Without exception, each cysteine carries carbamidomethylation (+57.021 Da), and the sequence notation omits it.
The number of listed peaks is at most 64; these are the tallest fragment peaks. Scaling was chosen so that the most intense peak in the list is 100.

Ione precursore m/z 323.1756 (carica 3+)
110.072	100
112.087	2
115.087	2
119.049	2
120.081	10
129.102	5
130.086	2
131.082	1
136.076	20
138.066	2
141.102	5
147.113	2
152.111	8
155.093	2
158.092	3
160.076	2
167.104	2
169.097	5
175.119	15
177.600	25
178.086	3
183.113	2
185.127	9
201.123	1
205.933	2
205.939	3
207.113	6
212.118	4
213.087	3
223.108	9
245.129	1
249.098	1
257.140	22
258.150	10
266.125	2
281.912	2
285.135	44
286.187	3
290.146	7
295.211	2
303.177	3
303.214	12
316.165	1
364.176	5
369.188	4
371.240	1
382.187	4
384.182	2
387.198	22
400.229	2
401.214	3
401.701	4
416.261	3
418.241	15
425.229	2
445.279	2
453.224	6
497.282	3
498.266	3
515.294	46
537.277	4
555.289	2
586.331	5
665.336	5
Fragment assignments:
  147.113 y1
  303.214 y2
  152.111 y2++
  418.241 y3
  515.294 y4
  258.150 y4++
  586.331 y5
  285.135 b2
  382.187 b3
  453.224 b4
  129.102 y1-H2O
  130.086 y1-NH3
  286.187 y2-NH3
  400.229 y3-H2O
  401.214 y3-NH3
  497.282 y4-H2O
  498.266 y4-NH3
  364.176 b3-H2O
  257.140 a2
  425.229 a4
  141.102 internal-PA-CO
  169.097 internal-PA
  213.087 internal-PD
  245.129 internal-FP
  316.165 internal-FPA
  369.188 internal-PDR
  537.277 internal-PAPDR
  110.072 Imm-H
  112.087 Imm-R-NH3
  120.081 Imm-F
Proposed sequence: HFPAPDRK
Confidence in the match: 99%
Formula: C44H66N14O11
Monoisotopic mass: 966.5035 Da
Precursor error: +1.5 ppm
Bonds covered: 6 of 7
Order not shown by the fragments: H1-F2

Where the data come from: The sample was sourced from Homo sapiens. The sample: strain: HEK293; material: cells; method: SILAC labelling; fraction: 12. The peptides result from digestion with trypsin. Peptides were fragmented with HCD.